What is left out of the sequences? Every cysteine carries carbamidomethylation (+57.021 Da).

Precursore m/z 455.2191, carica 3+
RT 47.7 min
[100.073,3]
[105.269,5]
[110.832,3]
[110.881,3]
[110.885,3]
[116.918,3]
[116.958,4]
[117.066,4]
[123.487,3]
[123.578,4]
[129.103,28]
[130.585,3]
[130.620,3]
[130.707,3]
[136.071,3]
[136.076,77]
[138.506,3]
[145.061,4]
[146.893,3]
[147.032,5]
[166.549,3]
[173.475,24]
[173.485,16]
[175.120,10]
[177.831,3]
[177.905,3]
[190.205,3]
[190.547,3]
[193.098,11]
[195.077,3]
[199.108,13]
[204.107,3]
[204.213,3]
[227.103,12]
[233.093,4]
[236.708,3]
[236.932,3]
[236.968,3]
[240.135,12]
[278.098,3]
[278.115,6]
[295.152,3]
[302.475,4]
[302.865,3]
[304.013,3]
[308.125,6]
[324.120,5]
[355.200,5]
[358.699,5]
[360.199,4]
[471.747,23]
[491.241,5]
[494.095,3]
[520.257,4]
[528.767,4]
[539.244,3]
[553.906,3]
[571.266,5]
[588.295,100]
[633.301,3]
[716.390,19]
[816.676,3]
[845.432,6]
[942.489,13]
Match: SGYNPEKPMANR (confidence 0.99)
PTMs: none; Elemental formula: C57H90N18O19S; Precursor mass error: +0.3 ppm; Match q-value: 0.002; Source protein: Sulfite reductase, dissimilatory-type subunit beta (dsvB, P45575); Location: 6-17; Neutral mass: 1362.635 Da; Residues the ladder does not order: S1-G2, A10-N11
Explained peaks:
588.295 → y5
136.076 → imm(Y)
471.747 → y8^2
716.390 → y6
942.489 → y8
199.108 → internal PE-CO
227.103 → internal PE
175.120 → y1
308.125 → b3
278.115 → internal YN
845.432 → y7
355.200 → internal PEK
358.699 → y6^2
491.241 → y4
571.266 → y5-NH3
145.061 → b2
520.257 → y9-NH3^2
117.066 → a2
528.767 → y9^2
360.199 → y3

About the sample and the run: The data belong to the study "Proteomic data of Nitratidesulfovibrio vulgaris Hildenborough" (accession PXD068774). The sample was prepared from Nitratidesulfovibrio vulgaris str. Hildenborough. Sample details: strain: Hildenborough DSM 644; material: whole cell pellet; treatment: no sulfamethoxazole; dose: 0 µM; medium: hydrogen, acetate, sulfate; time: day 31, late stationary phase; extract: tryptic digest of crude extract. Digestion protease: trypsin. Spectra were acquired by HCD fragmentation; the instrument was Orbitrap Fusion.